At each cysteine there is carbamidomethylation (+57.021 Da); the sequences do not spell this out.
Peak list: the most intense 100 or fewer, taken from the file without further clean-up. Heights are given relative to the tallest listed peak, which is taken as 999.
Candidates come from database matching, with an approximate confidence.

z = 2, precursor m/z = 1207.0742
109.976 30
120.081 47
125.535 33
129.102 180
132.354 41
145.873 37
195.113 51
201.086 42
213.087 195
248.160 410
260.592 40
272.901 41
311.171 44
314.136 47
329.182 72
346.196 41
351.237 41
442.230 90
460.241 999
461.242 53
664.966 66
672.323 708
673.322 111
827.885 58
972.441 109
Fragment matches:
m/z 120.081: immonium F
m/z 129.102: y1-18
m/z 201.086: internal-AE
m/z 213.087: internal-PD
m/z 248.160: y2
m/z 311.171: b3-18
m/z 314.136: internal-PDT
m/z 329.182: b3
m/z 442.230: y4-18
m/z 460.241: y4
m/z 461.242: y4+i
m/z 672.323: y6
m/z 673.322: y6+i
m/z 972.441: b8
Rank 1: KAEVENWDFFFNTIPDPDTK
Assignment confidence: probable, 90%
Modifications: none
Formula: C112H157N25O35
Monoisotopic mass: 2412.1274 Da
Matched intensity: 87%
Bond coverage: 5 of 19
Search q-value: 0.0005
From protein: Pyruvate ferredoxin/flavodoxin oxidoreductase (TPE_0803, S6A867)
Position in protein: 778-797
Order not shown by the fragments: K1-E3, V4-D8, F9-I14, P15-D16, P17-D18, T19-K20

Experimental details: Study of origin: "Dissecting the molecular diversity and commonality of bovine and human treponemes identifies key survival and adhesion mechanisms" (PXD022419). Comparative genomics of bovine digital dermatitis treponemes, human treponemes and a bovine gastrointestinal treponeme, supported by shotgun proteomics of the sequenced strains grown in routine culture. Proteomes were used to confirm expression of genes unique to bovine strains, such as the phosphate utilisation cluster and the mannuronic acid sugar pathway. Sample conditions: organism: Treponema pedis; material: cell pellet. Proteins were cut into peptides with trypsin. MS used: Q Exactive.